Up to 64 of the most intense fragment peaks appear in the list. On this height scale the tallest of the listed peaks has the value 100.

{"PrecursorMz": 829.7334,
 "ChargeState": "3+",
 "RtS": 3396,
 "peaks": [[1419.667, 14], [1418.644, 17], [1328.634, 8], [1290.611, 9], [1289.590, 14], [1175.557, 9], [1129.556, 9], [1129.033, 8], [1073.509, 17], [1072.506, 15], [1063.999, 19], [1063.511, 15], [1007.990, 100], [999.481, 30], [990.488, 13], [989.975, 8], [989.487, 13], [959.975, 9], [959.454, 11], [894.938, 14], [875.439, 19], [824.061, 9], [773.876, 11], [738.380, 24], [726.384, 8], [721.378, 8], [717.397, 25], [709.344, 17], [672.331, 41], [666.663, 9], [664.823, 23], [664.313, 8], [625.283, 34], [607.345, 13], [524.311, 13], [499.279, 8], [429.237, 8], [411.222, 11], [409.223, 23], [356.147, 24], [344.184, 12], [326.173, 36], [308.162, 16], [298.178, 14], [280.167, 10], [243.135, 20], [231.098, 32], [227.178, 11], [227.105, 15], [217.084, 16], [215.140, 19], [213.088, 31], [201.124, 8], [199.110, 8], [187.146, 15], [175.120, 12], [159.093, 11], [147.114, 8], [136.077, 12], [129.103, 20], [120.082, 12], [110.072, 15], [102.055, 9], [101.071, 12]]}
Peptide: ETIEPEEIKENWNHITDFSR
Assignment confidence: near certain
PTMs: none; Calculated mass: 2486.1714 Da; Intensity explained: 64%; Backbone bonds with an ion: 15 of 19; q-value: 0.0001; Protein match: Peroxisomal hydratase-dehydrogenase-epimerase (FOX2, Q02207); Organism: Saccharomyces cerevisiae; Order taken from the database: E1-T2, E7-I8, T16-D17, F18-S19
Peak identities: [(102.06, "a1+"), (110.07, "imm(H)"), (120.08, "imm(F)"), (159.09, "imm(W)"), (175.12, "y1+"), (187.15, "int. TI-CO"), (199.11, "int. EP-CO"), (213.09, "b2-H2O+"), (215.14, "int. TI"), (217.08, "int. TD"), (227.11, "int. EP"), (231.10, "b2+"), (243.14, "int. IE"), (326.17, "b3-H2O+"), (344.18, "b3+"), (356.15, "int. EPE"), (409.22, "y3+"), (625.28, "y5+"), (738.38, "y6+"), (773.88, "y12++"), (824.06, "precursor-NH3+++"), (875.44, "y7+"), (894.94, "y14++"), (959.45, "y15++"), (989.49, "y8+"), (990.49, "y8+ M+1"), (999.48, "y16-NH3++"), (1007.99, "y16++"), (1063.51, "y17-H2O++"), (1064.00, "y17-NH3++"), (1072.51, "y17++"), (1129.03, "y18++"), (1175.56, "y9+"), (1289.59, "y10+"), (1418.64, "y11+")]

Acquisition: Sample: Saccharomyces cerevisiae. Digestion: trypsin.